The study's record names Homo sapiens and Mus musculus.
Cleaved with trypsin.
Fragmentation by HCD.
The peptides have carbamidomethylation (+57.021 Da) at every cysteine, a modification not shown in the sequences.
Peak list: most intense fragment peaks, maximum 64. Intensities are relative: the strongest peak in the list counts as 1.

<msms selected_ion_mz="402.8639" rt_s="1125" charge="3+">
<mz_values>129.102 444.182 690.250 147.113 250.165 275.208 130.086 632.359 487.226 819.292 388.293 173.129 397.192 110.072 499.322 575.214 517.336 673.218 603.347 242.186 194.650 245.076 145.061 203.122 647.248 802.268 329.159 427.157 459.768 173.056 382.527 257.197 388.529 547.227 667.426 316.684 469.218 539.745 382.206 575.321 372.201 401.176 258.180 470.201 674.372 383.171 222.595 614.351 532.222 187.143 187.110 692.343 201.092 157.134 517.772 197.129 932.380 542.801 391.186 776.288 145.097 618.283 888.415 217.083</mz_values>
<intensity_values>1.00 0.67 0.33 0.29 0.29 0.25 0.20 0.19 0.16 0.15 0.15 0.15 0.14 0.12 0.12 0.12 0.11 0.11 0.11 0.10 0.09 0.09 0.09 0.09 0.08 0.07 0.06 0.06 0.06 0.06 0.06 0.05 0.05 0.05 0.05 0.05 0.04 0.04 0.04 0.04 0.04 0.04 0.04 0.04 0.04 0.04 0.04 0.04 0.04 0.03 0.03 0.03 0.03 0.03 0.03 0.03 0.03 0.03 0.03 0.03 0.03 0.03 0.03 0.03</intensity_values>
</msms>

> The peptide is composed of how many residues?
It contains 9 residues.

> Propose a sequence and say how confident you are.
(carb)-ERDMDELKK
Match confidence: fairly confident, 90%

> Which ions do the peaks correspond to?
129.102 -> y1-H2O | 130.086 -> y1-NH3 | 145.061 -> a1 | 147.113 -> y1 | 173.056 -> b1 | 194.650 -> y3^2 | 217.083 -> internal-DE-CO | 222.595 -> b3^2 | 242.186 -> internal-LK | 245.076 -> internal-DE | 250.165 -> y4-H2O^2 | 257.197 -> y2-H2O | 258.180 -> y2-NH3 | 275.208 -> y2 | 316.684 -> y5^2 | 329.159 -> b2 | 382.206 -> y6^2 | 388.293 -> y3 | 397.192 -> precursor-NH3^3 | 427.157 -> b3-NH3 | 444.182 -> b3 | 499.322 -> y4-H2O | 517.336 -> y4 | 517.772 -> y8^2 | 614.351 -> y5-H2O | 632.359 -> y5 | 673.218 -> b5-NH3 | 690.250 -> b5 | 802.268 -> b6-NH3 | 819.292 -> b6 | 932.380 -> b7

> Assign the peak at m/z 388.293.
m/z 388.293 corresponds to y3, i.e. the last 3 residues (LKK), charge 1+.

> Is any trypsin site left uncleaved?
2; cleavage was missed after R2 and K8.

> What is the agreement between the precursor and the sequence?
The theoretical value, m/z 402.8643, yields a relative error of -1.0 ppm.

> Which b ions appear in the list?
b1, b2, b3, b5, b6 and b7.